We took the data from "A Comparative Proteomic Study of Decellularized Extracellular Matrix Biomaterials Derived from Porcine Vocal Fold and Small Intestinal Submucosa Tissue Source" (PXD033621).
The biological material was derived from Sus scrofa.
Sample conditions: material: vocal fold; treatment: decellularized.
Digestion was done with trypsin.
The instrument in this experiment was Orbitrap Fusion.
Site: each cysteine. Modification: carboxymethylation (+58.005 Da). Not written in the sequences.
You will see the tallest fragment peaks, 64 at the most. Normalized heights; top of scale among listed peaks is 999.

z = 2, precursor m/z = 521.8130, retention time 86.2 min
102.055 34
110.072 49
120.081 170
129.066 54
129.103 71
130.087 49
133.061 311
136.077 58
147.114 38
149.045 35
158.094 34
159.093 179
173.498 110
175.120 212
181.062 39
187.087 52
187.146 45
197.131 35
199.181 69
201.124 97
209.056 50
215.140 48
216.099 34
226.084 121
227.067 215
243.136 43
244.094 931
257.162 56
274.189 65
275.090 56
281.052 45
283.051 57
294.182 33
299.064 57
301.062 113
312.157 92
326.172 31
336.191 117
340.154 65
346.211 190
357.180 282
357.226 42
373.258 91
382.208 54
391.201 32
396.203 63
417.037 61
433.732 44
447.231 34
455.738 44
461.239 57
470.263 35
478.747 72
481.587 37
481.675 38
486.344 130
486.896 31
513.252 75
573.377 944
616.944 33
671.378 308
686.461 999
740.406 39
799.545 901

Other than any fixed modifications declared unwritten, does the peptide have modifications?
No, none to report.

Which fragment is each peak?
175.120 = y1+, 274.189 = y2+, 373.258 = y3+, 486.344 = y4+, 573.377 = y5+, 686.461 = y6+, 799.545 = y7+, 244.094 = b2+, 357.180 = b3+, 470.263 = b4+, 158.094 = y1-NH3+, 257.162 = y2-NH3+, 226.084 = b2-H2O+, 227.067 = b2-NH3+, 340.154 = b3-NH3+, 216.099 = a2+, 201.124 = int. LS

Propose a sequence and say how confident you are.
{"DQLLSLVVR": "strong"}

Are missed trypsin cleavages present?
The peptide contains none.